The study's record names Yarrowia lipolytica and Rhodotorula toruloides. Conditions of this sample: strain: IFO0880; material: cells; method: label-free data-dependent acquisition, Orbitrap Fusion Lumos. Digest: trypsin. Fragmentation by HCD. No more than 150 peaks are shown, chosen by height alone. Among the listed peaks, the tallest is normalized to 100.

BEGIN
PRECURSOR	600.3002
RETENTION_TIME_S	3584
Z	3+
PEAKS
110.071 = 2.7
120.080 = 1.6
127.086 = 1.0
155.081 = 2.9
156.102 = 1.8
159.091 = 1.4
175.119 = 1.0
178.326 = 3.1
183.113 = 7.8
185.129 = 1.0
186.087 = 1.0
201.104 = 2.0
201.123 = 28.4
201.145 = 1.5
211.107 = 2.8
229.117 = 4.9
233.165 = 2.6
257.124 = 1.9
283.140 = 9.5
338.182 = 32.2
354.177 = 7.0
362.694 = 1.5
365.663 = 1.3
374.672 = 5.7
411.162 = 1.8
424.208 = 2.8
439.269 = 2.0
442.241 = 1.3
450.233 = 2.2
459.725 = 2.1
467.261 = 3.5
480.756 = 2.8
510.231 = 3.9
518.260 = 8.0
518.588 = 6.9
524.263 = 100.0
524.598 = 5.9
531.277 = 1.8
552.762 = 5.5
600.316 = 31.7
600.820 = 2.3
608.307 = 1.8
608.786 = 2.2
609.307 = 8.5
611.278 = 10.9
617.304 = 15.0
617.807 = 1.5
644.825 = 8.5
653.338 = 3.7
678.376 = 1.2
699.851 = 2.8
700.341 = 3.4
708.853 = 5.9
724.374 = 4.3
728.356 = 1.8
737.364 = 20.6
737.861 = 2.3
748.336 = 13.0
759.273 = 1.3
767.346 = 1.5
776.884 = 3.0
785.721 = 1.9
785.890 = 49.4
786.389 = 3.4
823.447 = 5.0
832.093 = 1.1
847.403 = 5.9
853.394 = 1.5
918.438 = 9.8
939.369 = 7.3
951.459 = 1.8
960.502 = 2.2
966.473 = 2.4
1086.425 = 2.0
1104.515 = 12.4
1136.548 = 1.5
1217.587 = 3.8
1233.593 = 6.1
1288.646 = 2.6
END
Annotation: 175.119 y1 | 338.182 y2 | 510.231 y4 | 611.278 y5 | 748.336 y6 | 374.672 y6 2+ | 847.403 y7 | 424.208 y7 2+ | 918.438 y8 | 459.725 y8 2+ | 1104.515 y9 | 552.762 y9 2+ | 609.307 y10 2+ | 1288.646 y11 | 644.825 y11 2+ | 708.853 y12 2+ | 737.364 y13 2+ | 785.890 y14 2+ | 524.263 y14 3+ | 229.117 b2 | 365.663 y6-H2O 2+ | 699.851 y12-H2O 2+ | 700.341 y12-NH3 2+ | 728.356 y13-H2O 2+ | 776.884 y14-H2O 2+ | 211.107 b2-H2O | 201.123 a2 | 127.086 int PG-CO | 155.081 int PG | 185.129 int AL | 186.087 int GQ | 257.124 int GQA | 283.140 int PGQ | 354.177 int PGQA | 411.162 int HTGD | 442.241 int ALWA | 467.261 int PGQAL | 653.338 int PGQALW | 110.071 immonium H | 159.091 immonium W | 524.598 y14 3+ isotope | 737.861 y13 2+ isotope | 786.389 y14 2+ isotope
Best match: EVPGQALWAVHTGDYR (prob. 99%)
Elemental formula: C81H119N23O24
Matched intensity: 73%
Neutral mass: 1797.879 Da
Order not shown by the fragments: E1-V2, G13-D14